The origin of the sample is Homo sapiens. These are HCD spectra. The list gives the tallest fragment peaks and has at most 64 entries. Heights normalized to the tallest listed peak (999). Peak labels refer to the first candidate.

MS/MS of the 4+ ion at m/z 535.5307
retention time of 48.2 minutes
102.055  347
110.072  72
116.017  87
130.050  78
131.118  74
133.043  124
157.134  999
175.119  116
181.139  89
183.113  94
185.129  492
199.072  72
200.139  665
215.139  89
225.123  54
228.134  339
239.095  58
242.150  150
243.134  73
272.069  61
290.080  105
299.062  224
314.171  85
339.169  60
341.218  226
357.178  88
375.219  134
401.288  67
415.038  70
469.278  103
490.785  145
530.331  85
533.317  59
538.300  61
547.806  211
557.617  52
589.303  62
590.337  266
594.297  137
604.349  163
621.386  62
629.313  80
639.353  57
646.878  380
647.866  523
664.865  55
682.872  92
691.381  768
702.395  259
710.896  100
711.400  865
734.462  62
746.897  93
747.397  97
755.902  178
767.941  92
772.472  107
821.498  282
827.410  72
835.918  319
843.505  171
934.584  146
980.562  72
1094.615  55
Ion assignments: 691.381 -> y12^2, 200.139 -> a2, 647.866 -> y11^2, 102.055 -> imm. E, 228.134 -> b2, 835.918 -> y14^2, 341.218 -> b3, 547.806 -> y9^2, 755.902 -> y13^2, 843.505 -> y7, 604.349 -> y10^2, 242.150 -> int. LQ, 490.785 -> y8^2, 133.043 -> imm. C(cam), 772.472 -> y6, 290.080 -> int. C[Carbamidomethyl]E, 469.278 -> b4, 747.397 -> y13-H2O^2+i, 746.897 -> y13-H2O^2, 682.872 -> y12-NH3^2, 215.139 -> int. EI-CO, 629.313 -> b5, 243.134 -> int. EI, 110.072 -> imm. H, 827.410 -> y14-NH3^2, 980.562 -> y8, 272.069 -> int. C[Carbamidomethyl]E-H2O, 639.353 -> y11-NH3^2, 1094.615 -> y9, 225.123 -> int. EI-H2O, 557.617 -> y14^3
Best hit: NLLQC[Carbamidomethyl]ESSLNHAKEILRN
P(correct): 99%
Next best: none
Formula: C89H151N29O30S
Monoisotopic mass: 2138.0902 Da
Mass error: +1.6 ppm
Share of listed intensity explained: 49%
Cleavages seen: 11 of 17
Precursor neutral mass: 2138.094 Da
Order taken from the database: N1-L2, K13-N18